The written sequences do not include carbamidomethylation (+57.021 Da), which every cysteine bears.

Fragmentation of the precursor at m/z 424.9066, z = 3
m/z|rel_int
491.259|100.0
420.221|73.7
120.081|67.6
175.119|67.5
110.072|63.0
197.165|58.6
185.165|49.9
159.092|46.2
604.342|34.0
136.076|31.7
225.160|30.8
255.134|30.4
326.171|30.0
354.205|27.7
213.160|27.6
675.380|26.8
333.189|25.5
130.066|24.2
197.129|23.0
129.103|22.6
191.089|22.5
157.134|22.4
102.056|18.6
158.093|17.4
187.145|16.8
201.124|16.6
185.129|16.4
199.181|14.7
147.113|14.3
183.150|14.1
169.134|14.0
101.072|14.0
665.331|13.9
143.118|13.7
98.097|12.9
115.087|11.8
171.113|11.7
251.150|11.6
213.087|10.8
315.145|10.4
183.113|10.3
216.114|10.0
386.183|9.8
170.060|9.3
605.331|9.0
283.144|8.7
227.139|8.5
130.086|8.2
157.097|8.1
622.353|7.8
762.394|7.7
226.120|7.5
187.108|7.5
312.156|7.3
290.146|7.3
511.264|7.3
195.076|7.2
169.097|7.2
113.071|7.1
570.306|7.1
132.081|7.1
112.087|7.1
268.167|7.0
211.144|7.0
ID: VLAAGWALASGTR, probability 99%
Mods: none
Elemental formula: C57H93N17O16
Calculated mass: 1271.6986 Da
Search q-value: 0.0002
Source protein: Glycosyl transferase family 2 (SRIMR7_08420, A0ABY3YVV1)
Location: 187-199
Species: Streptomyces rimosus
Precursor neutral mass: 1271.698 Da
Order taken from the database: V1-L2, A3-W6, G11-T12
Annotated peaks: 175.119 y1 | 333.189 y3 | 420.221 y4 | 491.259 y5 | 604.342 y6 | 675.380 y7 | 213.160 b2 | 158.093 y1-NH3 | 185.165 a2 | 315.145 internal AGW | 386.183 internal AAGW | 112.087 R-NH3 immonium | 159.092 W immonium

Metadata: This one is from Streptomyces rimosus subsp. rimosus. Recorded for this sample: material: cells. Protein digestion was performed with trypsin. For these measurements the instrument was Q Exactive HF. Fragment peaks have been charge-reduced to 1+ wherever their charge could be determined.